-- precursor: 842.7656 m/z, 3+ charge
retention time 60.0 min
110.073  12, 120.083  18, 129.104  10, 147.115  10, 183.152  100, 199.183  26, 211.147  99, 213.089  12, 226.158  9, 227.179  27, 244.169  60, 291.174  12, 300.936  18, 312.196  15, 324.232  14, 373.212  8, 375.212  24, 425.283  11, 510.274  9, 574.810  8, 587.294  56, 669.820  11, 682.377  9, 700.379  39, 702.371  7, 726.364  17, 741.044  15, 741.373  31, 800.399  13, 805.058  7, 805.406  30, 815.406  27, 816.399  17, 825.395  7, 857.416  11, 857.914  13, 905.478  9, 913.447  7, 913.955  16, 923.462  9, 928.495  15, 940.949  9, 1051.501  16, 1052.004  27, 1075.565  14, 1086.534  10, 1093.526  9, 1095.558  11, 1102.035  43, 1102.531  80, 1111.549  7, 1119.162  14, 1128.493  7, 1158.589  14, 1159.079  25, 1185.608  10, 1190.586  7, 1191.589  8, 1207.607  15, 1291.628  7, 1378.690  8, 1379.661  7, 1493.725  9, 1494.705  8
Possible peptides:
1. LPITGAELTHDSTDFLDLPDMPK	high
Formula: C112H176N26O38S
Theoretical neutral mass: 2525.2360 Da
Error: +15.4 ppm
Intensity explained: 63%
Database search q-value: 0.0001
Order not fixed by the main ion series: L1-P2, G5-D11, S12-T13, P19-D20
Ion assignments: 110.073 = immonium H, 120.083 = immonium F, 129.104 = y1-H2O, 147.115 = y1, 183.152 = a2, 211.147 = b2, 213.089 = PD internal, 226.158 = y2-H2O, 244.169 = y2, 312.196 = PIT internal, 324.232 = b3, 375.212 = y3, 425.283 = b4, 574.810 = b11²⁺, 587.294 = y5, 700.379 = y6, 726.364 = b14²⁺, 815.406 = y7, 913.955 = b17²⁺, 928.495 = y8, 1051.501 = y19²⁺, 1052.004 = y19²⁺+i, 1075.565 = y9, 1093.526 = y20-NH3²⁺, 1102.035 = y20²⁺, 1102.531 = y20²⁺+i, 1190.586 = y10, 1191.589 = y10+i

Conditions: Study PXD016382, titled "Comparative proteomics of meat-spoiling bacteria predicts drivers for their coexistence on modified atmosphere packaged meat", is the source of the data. Sample details: material: bacterial cells; medium: meat simulation medium; time: exponential growth phase. The proteins had been digested by trypsin. Peptides were fragmented with HCD and the spectra were recorded on Q Exactive HF-X.